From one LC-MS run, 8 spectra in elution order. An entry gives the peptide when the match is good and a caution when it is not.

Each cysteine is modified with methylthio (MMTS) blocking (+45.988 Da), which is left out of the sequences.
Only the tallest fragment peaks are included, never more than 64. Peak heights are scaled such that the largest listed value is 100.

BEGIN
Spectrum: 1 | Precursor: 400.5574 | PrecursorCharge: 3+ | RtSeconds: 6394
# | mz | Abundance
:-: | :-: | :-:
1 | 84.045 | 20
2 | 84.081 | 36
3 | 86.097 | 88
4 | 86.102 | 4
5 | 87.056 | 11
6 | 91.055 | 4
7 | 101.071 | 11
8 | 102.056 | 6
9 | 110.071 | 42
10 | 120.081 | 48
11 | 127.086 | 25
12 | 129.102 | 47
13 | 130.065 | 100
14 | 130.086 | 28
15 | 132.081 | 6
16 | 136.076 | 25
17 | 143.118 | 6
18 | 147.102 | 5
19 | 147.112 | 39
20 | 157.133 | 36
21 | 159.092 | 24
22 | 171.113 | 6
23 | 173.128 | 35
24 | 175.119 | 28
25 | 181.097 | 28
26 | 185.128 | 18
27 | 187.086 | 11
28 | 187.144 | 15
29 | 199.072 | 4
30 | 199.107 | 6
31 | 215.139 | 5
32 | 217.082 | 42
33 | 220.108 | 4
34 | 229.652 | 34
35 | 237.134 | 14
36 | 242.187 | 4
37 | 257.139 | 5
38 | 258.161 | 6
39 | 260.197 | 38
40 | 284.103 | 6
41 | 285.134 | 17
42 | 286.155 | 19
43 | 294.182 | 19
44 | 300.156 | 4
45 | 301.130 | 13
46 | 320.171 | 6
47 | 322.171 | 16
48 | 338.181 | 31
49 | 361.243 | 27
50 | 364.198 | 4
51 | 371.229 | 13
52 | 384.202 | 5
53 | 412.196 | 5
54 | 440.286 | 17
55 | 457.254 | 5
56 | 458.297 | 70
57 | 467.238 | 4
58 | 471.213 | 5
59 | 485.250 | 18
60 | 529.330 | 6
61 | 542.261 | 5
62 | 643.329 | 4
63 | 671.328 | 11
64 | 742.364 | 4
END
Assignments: 147.112 [y1+], 260.197 [y2+], 361.243 [y3+], 458.297 [y4+], 229.652 [y4++], 529.330 [y5+], 338.181 [b3+], 485.250 [b4+], 671.328 [b5+], 742.364 [b6+], 129.102 [y1-H2O+], 130.086 [y1-NH3+], 242.187 [y2-H2O+], 440.286 [y4-H2O+], 320.171 [b3-H2O+], 467.238 [b4-H2O+], 173.128 [a2+], 457.254 [a4+], 643.329 [a5+], 171.113 [internal PT-CO], 181.097 [internal PT-H2O], 187.144 [internal TL-CO], 199.107 [internal PT], 215.139 [internal TL], 237.134 [internal VH], 257.139 [internal HF-CO], 285.134 [internal HF], 384.202 [internal VHF], 471.213 [internal HFW], 84.081 [immonium K-NH3], 86.097 [immonium L/I], 110.071 [immonium H], 120.081 [immonium F], 159.092 [immonium W]
Suggested sequence: TVHFWAPTLK, probability 99%
PTMs: none
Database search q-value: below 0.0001

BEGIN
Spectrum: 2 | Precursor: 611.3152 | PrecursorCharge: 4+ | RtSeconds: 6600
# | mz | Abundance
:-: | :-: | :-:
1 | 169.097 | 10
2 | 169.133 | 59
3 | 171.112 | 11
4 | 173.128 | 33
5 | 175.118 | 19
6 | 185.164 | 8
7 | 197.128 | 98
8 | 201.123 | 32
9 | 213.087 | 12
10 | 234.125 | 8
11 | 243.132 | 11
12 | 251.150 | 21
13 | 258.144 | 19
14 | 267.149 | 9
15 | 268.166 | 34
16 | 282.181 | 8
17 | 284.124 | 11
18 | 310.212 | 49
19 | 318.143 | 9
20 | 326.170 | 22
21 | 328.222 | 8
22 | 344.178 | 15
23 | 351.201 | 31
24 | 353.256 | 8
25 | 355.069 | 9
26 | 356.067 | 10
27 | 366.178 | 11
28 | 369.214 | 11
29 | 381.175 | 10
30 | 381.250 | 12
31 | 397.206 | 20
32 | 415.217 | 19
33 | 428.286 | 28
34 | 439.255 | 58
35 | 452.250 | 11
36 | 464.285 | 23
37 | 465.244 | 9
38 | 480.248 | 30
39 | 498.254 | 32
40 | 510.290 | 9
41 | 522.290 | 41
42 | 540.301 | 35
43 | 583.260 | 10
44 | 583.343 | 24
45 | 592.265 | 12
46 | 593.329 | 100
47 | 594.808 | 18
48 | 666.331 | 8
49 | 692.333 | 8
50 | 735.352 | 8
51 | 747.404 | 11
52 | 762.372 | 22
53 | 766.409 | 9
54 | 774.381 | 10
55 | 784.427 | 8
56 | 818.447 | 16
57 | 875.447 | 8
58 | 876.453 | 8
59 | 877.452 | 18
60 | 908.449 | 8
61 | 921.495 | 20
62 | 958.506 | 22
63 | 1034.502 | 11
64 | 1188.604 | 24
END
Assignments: 735.352 [y6+], 1188.604 [y10+], 594.808 [y10++], 171.112 [b2+], 784.427 [b7+], 921.495 [b8+], 258.144 [y2-H2O+], 877.452 [y14-H2O++], 452.250 [b8-H2O++]
Suggested sequence: GILHYSLHWFPVKEDKSEEK, probability 90%
PTMs: none
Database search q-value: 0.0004
Protein's organism: Saccharomyces cerevisiae

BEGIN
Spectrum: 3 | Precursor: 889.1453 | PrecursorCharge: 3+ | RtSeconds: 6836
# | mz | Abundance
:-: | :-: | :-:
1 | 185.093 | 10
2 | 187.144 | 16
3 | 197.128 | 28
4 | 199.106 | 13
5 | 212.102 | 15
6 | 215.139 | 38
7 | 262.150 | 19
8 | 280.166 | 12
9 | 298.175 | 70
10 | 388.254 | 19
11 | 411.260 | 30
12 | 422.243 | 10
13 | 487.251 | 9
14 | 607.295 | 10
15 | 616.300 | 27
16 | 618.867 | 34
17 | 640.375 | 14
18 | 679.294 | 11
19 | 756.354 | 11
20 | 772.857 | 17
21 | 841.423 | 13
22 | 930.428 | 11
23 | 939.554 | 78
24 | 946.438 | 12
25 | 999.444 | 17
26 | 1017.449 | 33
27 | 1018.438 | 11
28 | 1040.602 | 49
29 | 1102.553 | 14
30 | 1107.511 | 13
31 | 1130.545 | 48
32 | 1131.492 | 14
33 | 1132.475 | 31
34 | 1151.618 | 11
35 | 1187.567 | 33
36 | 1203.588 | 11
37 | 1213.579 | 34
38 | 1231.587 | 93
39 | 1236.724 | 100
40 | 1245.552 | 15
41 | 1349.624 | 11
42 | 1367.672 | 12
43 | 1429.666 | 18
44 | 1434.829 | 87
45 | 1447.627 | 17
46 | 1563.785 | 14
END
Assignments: 388.254 [y3+], 939.554 [y8+], 1040.602 [y9+], 1236.724 [y11+], 618.867 [y11++], 1434.829 [y13+], 756.354 [b7+], 930.428 [b9+], 1017.449 [b10+], 1130.545 [b11+], 1231.587 [b12+], 616.300 [b12++], 1429.666 [b14+], 999.444 [b10-H2O+], 1213.579 [b12-H2O+], 607.295 [b12-H2O++], 1203.588 [a12+], 185.093 [internal PS], 187.144 [internal IT-CO], 197.128 [internal PV], 199.106 [internal TP], 212.102 [internal PN], 215.139 [internal IT], 280.166 [internal TPV-H2O], 298.175 [internal TPV]
Suggested sequence: ERPSTANSSSITPTPVTPNNLIQIK, probability 90%
PTMs: none
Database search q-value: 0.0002
Protein's organism: Saccharomyces cerevisiae

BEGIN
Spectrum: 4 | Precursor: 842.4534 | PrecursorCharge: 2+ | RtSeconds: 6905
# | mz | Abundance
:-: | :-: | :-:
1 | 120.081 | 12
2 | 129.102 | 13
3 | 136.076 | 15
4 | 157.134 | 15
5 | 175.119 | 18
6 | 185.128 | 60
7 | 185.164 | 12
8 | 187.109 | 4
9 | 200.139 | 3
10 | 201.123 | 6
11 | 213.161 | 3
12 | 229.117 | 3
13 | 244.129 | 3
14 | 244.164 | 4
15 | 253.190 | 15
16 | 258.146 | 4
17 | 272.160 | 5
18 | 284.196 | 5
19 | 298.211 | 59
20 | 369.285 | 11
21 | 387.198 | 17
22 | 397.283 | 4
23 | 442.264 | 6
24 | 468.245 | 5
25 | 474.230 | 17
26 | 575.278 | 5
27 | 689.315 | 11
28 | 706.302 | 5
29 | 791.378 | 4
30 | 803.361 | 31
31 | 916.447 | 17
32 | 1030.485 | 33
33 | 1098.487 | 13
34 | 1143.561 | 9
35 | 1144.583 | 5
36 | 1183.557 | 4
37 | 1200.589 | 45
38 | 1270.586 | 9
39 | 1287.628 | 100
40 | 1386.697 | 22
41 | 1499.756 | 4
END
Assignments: 175.119 [y1+], 387.198 [y3+], 474.230 [y4+], 575.278 [y5+], 689.315 [y6+], 803.361 [y7+], 916.447 [y8+], 1030.485 [y9+], 1143.561 [y10+], 1200.589 [y11+], 1287.628 [y12+], 1386.697 [y13+], 185.128 [b2+], 298.211 [b3+], 397.283 [b4+], 1183.557 [y11-NH3+], 1270.586 [y12-NH3+], 157.134 [a2+], 369.285 [a4+], 185.164 [internal LV-CO], 187.109 [internal VS], 213.161 [internal LV], 244.129 [internal VSG], 258.146 [internal SGL], 284.196 [internal ALV]
Suggested sequence: IALVSGLNLNNTSPDR, probability 99%
PTMs: none
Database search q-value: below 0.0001
Protein's organism: Saccharomyces cerevisiae

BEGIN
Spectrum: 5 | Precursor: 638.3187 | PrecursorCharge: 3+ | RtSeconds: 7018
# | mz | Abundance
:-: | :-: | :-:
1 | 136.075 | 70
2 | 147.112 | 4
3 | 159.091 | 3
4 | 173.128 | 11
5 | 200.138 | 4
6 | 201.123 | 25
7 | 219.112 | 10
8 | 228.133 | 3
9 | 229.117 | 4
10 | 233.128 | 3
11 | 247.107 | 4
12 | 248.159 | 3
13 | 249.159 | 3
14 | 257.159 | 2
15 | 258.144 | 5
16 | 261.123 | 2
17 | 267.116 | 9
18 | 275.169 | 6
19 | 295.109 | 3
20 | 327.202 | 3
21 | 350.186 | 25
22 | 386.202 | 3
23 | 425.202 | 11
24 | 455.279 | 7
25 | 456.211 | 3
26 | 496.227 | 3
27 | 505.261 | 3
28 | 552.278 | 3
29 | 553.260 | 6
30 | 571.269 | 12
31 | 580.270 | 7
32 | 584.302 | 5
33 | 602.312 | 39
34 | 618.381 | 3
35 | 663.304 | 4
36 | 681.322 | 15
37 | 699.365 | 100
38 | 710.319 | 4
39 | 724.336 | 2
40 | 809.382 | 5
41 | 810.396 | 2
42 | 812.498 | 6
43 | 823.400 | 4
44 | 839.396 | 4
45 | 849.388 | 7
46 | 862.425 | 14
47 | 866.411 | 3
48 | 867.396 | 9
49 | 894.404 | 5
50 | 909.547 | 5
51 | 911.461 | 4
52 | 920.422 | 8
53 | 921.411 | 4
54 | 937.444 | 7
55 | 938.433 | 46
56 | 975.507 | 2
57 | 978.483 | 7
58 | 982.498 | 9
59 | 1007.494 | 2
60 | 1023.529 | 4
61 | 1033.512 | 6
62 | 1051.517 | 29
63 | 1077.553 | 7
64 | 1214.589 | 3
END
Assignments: 147.112 [y1+], 275.169 [y2+], 505.261 [y4+], 602.312 [y5+], 699.365 [y6+], 350.186 [y6++], 862.425 [y7+], 975.507 [y8+], 229.117 [b2+], 580.270 [b5+], 681.322 [b6+], 867.396 [b7+], 938.433 [b8+], 1051.517 [b9+], 1214.589 [b10+], 257.159 [y2-H2O+], 258.144 [y2-NH3+], 386.202 [y3-H2O+], 584.302 [y5-H2O+], 425.202 [b4-H2O+], 663.304 [b6-H2O+], 849.388 [b7-H2O+], 920.422 [b8-H2O+], 1033.512 [b9-H2O+], 201.123 [a2+], 552.278 [a5+], 839.396 [a7+], 233.128 [internal YP-CO], 261.123 [internal YP], 496.227 [internal HTWA], 553.260 [internal PPTEQ], 136.075 [immonium Y], 159.091 [immonium W]
Suggested sequence: DIVDHTWALYPPTEQK, probability 99%
PTMs: none
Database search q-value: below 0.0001
Protein's organism: Saccharomyces cerevisiae

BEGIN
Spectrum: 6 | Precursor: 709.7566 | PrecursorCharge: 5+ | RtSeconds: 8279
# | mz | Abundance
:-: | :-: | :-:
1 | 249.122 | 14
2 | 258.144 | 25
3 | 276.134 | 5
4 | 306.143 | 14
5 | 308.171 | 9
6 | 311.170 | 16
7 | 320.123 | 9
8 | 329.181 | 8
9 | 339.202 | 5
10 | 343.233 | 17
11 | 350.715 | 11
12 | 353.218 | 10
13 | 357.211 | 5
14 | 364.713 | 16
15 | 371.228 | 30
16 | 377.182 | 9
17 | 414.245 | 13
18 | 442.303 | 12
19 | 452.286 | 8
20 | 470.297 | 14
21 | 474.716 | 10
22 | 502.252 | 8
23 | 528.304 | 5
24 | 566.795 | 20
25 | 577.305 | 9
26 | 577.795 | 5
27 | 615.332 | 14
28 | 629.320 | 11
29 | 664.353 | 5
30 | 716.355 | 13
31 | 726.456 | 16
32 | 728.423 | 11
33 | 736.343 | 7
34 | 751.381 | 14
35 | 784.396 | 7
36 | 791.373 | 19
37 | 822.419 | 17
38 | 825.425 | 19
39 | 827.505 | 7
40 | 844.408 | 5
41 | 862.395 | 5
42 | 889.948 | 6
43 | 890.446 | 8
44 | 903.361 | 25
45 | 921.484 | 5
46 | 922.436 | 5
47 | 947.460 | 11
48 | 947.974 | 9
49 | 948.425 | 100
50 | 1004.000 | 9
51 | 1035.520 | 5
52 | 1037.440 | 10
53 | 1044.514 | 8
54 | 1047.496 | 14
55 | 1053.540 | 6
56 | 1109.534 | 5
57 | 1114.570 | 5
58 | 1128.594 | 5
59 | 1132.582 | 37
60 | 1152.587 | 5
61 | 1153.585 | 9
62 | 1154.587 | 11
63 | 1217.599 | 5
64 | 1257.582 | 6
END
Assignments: 664.353 [y6+], 751.381 [y7+], 822.419 [y8+], 921.484 [y9+], 1035.520 [y10+], 1132.582 [y11+], 566.795 [y11++], 249.122 [b2+], 306.143 [b3+], 377.182 [b4+], 1114.570 [y11-H2O+]
Suggested sequence: TFGAISLSTDYEDSKLHFGPFVPNVASGHSVHK, probability 90%
PTMs: none
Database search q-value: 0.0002
Protein's organism: Saccharomyces cerevisiae

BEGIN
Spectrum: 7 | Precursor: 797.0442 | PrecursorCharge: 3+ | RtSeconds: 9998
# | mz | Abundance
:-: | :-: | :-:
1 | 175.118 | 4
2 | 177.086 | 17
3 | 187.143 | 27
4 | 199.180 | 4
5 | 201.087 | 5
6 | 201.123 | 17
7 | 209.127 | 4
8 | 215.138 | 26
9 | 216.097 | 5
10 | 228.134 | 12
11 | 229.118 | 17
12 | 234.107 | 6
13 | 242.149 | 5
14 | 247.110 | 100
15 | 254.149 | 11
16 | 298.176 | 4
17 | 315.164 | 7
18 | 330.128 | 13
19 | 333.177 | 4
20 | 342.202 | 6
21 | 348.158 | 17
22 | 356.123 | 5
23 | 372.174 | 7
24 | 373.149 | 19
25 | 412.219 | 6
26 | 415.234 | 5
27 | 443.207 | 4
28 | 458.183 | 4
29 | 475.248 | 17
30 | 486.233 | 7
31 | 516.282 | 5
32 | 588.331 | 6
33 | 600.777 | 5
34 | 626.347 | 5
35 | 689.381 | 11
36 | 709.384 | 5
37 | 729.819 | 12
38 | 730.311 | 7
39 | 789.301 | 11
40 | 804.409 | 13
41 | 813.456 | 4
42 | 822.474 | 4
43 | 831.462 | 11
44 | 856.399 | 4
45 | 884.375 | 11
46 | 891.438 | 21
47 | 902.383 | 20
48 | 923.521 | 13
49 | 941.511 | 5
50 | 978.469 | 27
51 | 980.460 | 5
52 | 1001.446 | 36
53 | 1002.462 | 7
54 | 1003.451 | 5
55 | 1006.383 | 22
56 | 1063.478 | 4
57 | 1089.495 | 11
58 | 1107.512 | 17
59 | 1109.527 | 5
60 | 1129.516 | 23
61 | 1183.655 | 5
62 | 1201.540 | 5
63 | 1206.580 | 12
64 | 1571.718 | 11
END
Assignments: 177.086 [y2+], 234.107 [y3+], 333.177 [y4+], 789.301 [b7+], 902.383 [b8+], 1001.446 [b9+], 1129.516 [b10+], 600.777 [b11++], 729.819 [b13++], 1571.718 [b14+], 216.097 [y3-H2O+], 315.164 [y4-H2O+], 884.375 [b8-H2O+], 330.128 [internal AEE], 372.174 [internal EEL], 373.149 [internal WAD], 486.233 [internal LWAD]
Suggested sequence: M(+15.99)MANHSTIVQAEELWADIVGSA, probability 55%; else MM(+15.99)ANHSTIVQAEELWADIVGSA, probability 35%
Protein's organism: Saccharomyces cerevisiae

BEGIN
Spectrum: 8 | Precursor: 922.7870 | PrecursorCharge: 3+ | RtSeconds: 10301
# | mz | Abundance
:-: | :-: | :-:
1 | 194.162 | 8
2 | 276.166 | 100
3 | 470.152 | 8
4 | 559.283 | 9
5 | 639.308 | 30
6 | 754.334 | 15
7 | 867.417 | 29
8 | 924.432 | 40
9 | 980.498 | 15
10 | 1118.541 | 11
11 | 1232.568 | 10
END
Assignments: 276.166 [y2+], 639.308 [y5+], 754.334 [y6+], 867.417 [y7+], 980.498 [y8+], 559.283 [y9++], 470.152 [b4-H2O+]
Suggested sequence: QDEDSKDLIIYTIDHLIDTFDTR, probability 90%
PTMs: none
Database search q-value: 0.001
Protein's organism: Saccharomyces cerevisiae

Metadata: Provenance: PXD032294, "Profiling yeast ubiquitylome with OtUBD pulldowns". Origin (species): Saccharomyces cerevisiae. Sample conditions: material: whole cell lysate, affinity pulldown eluate; medium: YPD; time: mid-exponential phase. Digestion of the proteins employed trypsin. Acquired on Q Exactive.